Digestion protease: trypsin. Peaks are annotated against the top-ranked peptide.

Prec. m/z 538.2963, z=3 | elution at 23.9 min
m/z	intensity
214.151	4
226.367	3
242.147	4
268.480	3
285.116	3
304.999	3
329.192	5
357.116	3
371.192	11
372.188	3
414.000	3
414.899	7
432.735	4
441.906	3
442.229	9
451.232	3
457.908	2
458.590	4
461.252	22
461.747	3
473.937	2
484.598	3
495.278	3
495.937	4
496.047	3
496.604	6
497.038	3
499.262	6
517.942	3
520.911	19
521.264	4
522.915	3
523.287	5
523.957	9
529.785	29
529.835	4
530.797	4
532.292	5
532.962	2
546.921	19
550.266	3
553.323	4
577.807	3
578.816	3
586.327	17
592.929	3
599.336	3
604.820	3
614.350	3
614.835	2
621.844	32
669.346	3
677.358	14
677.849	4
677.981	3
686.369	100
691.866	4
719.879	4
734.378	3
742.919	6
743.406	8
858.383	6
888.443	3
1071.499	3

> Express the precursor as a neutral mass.
With 1.00728 as the proton mass, (m/z − 1.00728) × 3 = 1611.867 Da.

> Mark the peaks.
m/z 329.19: y3
m/z 432.74: y7++
m/z 461.25: y8++
m/z 529.79: y9++
m/z 586.33: y10++
m/z 621.84: y11++
m/z 414.90: y11+++
m/z 686.37: y12++
m/z 742.92: y13++
m/z 242.15: b2
m/z 371.19: b3
m/z 442.23: b4
m/z 719.88: b13++
m/z 521.26: y9-NH3++
m/z 577.81: y10-NH3++
m/z 677.36: y12-H2O++
m/z 677.85: y12-NH3++
m/z 214.15: a2
m/z 532.29: precursor-H2O+++
m/z 451.23: internal-EALH

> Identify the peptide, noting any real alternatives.
#1 (+57.02)-AIEALHGHELRPGR	probable, 85%